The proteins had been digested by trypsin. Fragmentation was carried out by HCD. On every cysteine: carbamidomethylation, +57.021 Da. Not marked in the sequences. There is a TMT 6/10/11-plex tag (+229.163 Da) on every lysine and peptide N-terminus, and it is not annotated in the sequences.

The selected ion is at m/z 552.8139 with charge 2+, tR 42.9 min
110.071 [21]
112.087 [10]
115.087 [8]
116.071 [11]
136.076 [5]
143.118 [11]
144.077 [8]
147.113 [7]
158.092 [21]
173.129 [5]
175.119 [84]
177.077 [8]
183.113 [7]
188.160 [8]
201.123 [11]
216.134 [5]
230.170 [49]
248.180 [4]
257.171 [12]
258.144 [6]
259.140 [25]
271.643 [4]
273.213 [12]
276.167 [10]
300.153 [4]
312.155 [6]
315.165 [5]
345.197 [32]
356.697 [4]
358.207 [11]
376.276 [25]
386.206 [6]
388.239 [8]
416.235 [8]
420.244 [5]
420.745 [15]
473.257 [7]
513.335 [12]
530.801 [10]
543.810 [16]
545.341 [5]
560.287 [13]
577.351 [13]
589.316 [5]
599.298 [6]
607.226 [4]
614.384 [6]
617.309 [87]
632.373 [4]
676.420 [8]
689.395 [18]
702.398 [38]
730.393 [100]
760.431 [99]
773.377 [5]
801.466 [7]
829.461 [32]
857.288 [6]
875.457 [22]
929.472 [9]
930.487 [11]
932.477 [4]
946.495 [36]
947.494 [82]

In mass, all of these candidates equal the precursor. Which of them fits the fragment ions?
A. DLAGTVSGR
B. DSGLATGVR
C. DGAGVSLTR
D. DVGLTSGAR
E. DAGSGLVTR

The answer is E, DAGSGLVTR. Count the b and y ions that match: 3 for A, 3 for B, 7 for C, 3 for D and 13 for E.

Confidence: very strong
Fragment annotation: 175.119 = y1 +R; 276.167 = y2 +T; 545.341 = y5 +GLV; 632.373 = y6 +S; 689.395 = y7 +G; 760.431 = y8 +A; 345.197 = b1 +D; 416.235 = b2 +A; 473.257 = b3 +G; 560.287 = b4 +S; 617.309 = b5 +G; 730.393 = b6 +L; 829.461 = b7 +V; 158.092 = y1-NH3; 259.140 = y2-NH3; 358.207 = y3-NH3; 599.298 = b5-H2O; 388.239 = a2; 589.316 = a5; 702.398 = a6; 801.466 = a7; 543.810 = prec-H2O++; 173.129 = int. VT-CO; 183.113 = int. VT-H2O; 201.123 = int. VT; 258.144 = int. SGL; 315.165 = int. GSGL; 112.087 = immonium R-NH3; 230.170 = whole tag